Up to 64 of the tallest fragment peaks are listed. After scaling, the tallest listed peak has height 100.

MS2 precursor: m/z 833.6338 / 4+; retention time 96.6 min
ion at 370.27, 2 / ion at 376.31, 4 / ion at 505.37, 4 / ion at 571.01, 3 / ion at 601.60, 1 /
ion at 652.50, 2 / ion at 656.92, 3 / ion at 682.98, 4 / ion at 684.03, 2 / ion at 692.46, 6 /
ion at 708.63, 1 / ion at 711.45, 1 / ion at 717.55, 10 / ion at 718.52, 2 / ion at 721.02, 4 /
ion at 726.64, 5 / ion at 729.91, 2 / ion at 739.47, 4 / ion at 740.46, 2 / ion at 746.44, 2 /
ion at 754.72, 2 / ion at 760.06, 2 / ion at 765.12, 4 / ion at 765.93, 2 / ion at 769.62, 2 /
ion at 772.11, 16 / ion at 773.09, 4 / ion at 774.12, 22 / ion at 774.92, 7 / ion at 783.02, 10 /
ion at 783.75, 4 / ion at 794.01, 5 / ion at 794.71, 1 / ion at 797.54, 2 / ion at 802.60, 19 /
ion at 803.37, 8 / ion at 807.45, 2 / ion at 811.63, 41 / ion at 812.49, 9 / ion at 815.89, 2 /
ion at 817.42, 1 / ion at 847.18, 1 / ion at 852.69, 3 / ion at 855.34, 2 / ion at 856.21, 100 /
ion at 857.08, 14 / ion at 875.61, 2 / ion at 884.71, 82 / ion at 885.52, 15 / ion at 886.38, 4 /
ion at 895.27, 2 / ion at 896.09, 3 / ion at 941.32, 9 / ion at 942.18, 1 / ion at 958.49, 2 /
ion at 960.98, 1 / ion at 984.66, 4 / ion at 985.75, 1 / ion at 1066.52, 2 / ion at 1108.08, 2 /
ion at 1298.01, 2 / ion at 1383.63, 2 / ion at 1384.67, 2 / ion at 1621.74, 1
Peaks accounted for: 376.31 (y1 +K(tmt)); 505.37 (y2 +E); 739.47 (y4 +SM(ox)); 370.27 (y4++); 852.69 (y5 +L); 772.11 (y11++); 807.45 (y12++ +A); 856.21 (y13++ +P); 884.71 (y14++ +G); 941.32 (y15++ +I); 984.66 (y16++ +S); 682.98 (b12++); 783.02 (b14++ +SI); 1621.74 (b15 +G); 811.63 (b15++); 717.55 (b13-H2O++); 774.12 (b14-H2O++); 802.60 (b15-H2O++); 740.46 (y4 iso1)
Rank 1: NSMHVDMADEAYSIGPAPSQQSYLSM(ox)EK(tmt)
Confidence in the match: 99%
Chemical formula: C138[13C]4H220N35[15N]O50S3 | Calculated monoisotopic mass: 3330.5046 Da | Precursor error: +0.5 ppm | Explained intensity: 70% | Backbone bonds with an ion: 10 of 27 | Protein: Methylcrotonoyl-CoA carboxylase subunit alpha, mitochondrial (MCCC1, Q96RQ3) | Order taken from the database: N1-Y12, P18-Y23, S25-M26

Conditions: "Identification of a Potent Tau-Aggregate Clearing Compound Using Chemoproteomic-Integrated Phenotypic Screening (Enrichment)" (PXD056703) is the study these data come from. Sample: Homo sapiens. Sample details: strain: SH-SY5Y; material: cell lysate; extract: streptavidin enrichment of probe-labelled proteins. The proteins underwent trypsin digestion. MS2 spectra: CID, acquired on Orbitrap Fusion Lumos. Fragment m/z values are accurate only to about 0.5.